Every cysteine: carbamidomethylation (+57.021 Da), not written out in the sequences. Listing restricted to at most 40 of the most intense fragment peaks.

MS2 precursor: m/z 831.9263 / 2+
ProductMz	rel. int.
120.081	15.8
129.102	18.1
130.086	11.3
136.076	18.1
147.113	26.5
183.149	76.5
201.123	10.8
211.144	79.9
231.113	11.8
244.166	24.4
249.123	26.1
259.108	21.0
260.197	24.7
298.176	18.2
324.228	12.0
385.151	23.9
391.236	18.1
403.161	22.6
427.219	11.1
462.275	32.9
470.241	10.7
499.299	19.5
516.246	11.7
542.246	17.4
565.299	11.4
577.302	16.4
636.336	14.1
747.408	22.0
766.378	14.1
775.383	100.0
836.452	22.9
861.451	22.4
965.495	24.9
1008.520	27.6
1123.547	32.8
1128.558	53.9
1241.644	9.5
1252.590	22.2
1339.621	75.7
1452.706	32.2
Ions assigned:
- y1, 147.113
- y2, 260.197
- y3, 391.236
- y4, 462.275
- y5, 577.302
- y7, 747.408
- y8, 861.451
- y9, 1008.520
- y10, 1123.547
- y11, 1252.590
- y12, 1339.621
- y13, 1452.706
- y14++, 775.383
- b2, 211.144
- b3, 324.228
- y1-H2O, 129.102
- y1-NH3, 130.086
- y14-H2O++, 766.378
- a2, 183.149
- internal LS, 201.123
- internal PLS, 298.176
- internal PLSE, 427.219
- internal PLSED, 542.246
- imm. F, 120.081
Putative peptide: IPLSEDFNGLDAMLK (near certain)
Error: +2.8 ppm
Order not shown by the fragments: G9-L10

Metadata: The study's record names Sulfurospirillum multivorans and Sulfurospirillum cavolei NBRC 109482. Sample details: material: cells; extract: crude extract, short SDS gel cleanup. The digestion used trypsin. Acquired on Orbitrap Fusion with HCD.